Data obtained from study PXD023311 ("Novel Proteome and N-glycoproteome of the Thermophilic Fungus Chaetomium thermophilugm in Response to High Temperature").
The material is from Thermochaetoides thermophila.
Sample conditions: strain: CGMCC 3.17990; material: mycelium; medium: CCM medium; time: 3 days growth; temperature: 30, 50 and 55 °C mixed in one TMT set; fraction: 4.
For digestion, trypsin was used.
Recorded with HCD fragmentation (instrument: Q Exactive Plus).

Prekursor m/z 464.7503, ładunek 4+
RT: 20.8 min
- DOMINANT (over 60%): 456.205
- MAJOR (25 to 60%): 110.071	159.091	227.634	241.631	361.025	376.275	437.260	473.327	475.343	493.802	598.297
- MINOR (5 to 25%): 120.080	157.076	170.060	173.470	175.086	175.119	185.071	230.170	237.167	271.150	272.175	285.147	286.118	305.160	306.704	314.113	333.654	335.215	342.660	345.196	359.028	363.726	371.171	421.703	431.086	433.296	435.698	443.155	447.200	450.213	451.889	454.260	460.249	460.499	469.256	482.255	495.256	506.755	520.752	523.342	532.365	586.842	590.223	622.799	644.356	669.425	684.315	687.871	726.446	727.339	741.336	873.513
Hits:
#1 [TMT6plex]-DHSDWIFGH[Carbamidomethyl]VK[TMT6plex] (75%)
#2 something else (25%)
Fragment ions: 376.275 = y1 | 159.091 = Imm-W | 437.260 = y5++ | 110.071 = Imm-H | 475.343 = y2 | 493.802 = y6++ | 241.631 = b2++ | 345.196 = b1 | 684.315 = b4 | 230.170 = whole tag | 363.726 = y4++ | 342.660 = b4++ | 586.842 = y7++ | 482.255 = b2 | 120.080 = Imm-F | 873.513 = y5 | 726.446 = y4 | 644.356 = y8++ | 333.654 = b4-H2O++ | 460.249 = parent-H2O++++ | 460.499 = parent-NH3++++ | 335.215 = y3++ | 687.871 = y9++ | 285.147 = b3++ | 454.260 = a2 | 435.698 = b5++ | 669.425 = y3